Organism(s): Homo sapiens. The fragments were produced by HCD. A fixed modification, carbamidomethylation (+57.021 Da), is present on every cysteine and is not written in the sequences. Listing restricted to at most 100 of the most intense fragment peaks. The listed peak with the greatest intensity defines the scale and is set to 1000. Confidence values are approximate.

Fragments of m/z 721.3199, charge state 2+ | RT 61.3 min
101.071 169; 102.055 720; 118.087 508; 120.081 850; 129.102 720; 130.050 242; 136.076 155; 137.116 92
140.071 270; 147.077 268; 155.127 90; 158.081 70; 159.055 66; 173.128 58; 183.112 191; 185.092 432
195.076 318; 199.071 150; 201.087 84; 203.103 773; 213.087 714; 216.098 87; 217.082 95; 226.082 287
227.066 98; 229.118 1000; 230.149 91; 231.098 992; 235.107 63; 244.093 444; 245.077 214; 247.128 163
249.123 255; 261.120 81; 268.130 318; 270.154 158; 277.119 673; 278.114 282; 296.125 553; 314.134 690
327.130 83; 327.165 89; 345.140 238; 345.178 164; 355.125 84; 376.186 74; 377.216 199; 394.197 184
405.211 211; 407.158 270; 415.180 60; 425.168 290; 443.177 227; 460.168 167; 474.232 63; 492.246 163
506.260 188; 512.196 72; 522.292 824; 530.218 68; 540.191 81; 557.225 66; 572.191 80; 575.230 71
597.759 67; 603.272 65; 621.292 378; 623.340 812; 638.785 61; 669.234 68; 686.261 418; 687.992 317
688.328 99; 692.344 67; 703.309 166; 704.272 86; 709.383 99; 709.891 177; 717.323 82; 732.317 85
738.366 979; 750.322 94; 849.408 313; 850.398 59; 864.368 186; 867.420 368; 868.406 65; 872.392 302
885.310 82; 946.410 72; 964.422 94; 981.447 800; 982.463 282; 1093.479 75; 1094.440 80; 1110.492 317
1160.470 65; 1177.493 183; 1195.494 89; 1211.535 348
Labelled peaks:
y1	118.087
y2	247.128
y3	394.197
y4	522.292
y5	623.340
y6	738.366
y8	981.447
y9	1110.492
y10	1211.535
b2	231.098
b5	575.230
b6	704.272
y2-H2O	229.118
y3-H2O	376.186
y8-NH3	964.422
y10-NH3++	597.759
b2-H2O	213.087
b3-H2O	314.134
b4-H2O	443.177
b5-H2O	557.225
b6-H2O	686.261
b10-H2O	1177.493
a1	102.055
a2	203.103
int. N[Deamidated]T-H2O	199.071
int. EN-CO	216.098
int. N[Deamidated]T	217.082
int. EN-H2O	226.082
int. EN[Deamidated]-H2O	227.066
int. TK	230.149
int. EN	244.093
int. EN[Deamidated]	245.077
int. FE-CO	249.123
int. FE	277.119
int. TEN-H2O	327.130
int. N[Deamidated]TK-H2O	327.165
int. TEN	345.140
int. N[Deamidated]TK	345.178
int. TKF	377.216
int. KFE	405.211
int. NEN[Deamidated]T	460.168
int. N[Deamidated]TKF	492.246
int. TKFE	506.260
immonium F	120.081
Call: ETTENEN[Deamidated]TKFEV
Est. probability: 0.99
Modifications: deamidation on N7
Monoisotopic mass: 1440.6256 Da
Protein match: Secretogranin-1 (CHGB, P05060)
Residues: 72-83
Taxon: Homo sapiens
Order not fixed by the main ion series: E1-T2